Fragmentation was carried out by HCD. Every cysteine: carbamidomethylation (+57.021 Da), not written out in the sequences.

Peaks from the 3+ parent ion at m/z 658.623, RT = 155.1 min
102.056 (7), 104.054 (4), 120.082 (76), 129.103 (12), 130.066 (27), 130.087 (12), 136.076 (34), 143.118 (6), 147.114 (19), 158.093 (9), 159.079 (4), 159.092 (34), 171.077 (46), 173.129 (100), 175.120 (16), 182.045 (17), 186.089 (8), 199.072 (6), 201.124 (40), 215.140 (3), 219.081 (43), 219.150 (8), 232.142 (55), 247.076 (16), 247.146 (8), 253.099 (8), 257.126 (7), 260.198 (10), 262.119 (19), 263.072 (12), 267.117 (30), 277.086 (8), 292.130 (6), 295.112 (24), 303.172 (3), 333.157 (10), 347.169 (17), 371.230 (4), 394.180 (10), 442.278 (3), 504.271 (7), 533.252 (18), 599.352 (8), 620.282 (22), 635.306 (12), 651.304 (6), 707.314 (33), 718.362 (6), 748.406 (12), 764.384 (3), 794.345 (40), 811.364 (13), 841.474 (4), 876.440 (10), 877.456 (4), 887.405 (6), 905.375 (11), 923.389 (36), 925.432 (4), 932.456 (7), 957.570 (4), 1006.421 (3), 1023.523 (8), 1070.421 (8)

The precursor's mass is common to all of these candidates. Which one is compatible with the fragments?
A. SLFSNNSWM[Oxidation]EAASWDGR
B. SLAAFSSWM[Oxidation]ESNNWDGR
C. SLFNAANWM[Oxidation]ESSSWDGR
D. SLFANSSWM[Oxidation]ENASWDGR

Final answer: C, SLFNAANWM[Oxidation]ESSSWDGR.

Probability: 99%
Peaks accounted for: imm. E (102.056); imm. M (104.054); imm. F (120.082); y1-NH3 (158.093); imm. W (159.092); a2 (173.129); y1 (175.120); int NA (186.089); b2 (201.124); y2 (232.142); int NAA (257.126); int FN (262.119); int M[Oxidation]E (277.086); int FNA (333.157); y3 (347.169); y4 (533.252); y5 (620.282); y6 (707.314); b7 (718.362); y7 (794.345); b8-NH3 (887.405); y8-H2O (905.375); y8 (923.389); y9-CH4SO (1006.421); y9 (1070.421)